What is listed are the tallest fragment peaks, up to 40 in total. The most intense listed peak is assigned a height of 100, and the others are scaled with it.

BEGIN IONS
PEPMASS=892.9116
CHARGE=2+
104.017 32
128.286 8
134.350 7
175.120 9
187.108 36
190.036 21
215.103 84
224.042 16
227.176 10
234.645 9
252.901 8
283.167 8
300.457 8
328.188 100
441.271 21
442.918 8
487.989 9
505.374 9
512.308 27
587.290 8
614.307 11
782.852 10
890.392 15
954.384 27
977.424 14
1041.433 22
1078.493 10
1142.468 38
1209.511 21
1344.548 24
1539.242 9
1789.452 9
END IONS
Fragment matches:
y1 +R 175.12
y8 954.38
y9 +S 1041.43
y10 +T 1142.47
y12 +AM 1344.55
b2 +DV 215.10
b3 +I 328.19
b4 +L 441.27
b5 +A 512.31
y5-CH4SO 587.29
y8-CH4SO 890.39
y9-CH4SO 977.42
y11-CH4SO 1209.51
a2 187.11
internal IL 227.18
Match: DVILAMTSSTDSQM[Oxidation]NR
Probability correct: 0.99
Elemental formula: C70H121N21O29S2
Error: +0.3 ppm
Cleavages seen: 8 of 15
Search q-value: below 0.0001
From protein: Purine nucleoside phosphorylase DeoD-type (deoD, O34925)
Protein positions: 102-117
Order not shown by the fragments: D1-V2, S9-N15

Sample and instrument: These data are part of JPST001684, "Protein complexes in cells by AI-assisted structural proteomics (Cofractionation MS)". Sample origin: Bacillus subtilis subsp. subtilis str. 168. The sample: strain: 168. Peptides were produced with trypsin as the protease. The instrument in this experiment was Q Exactive.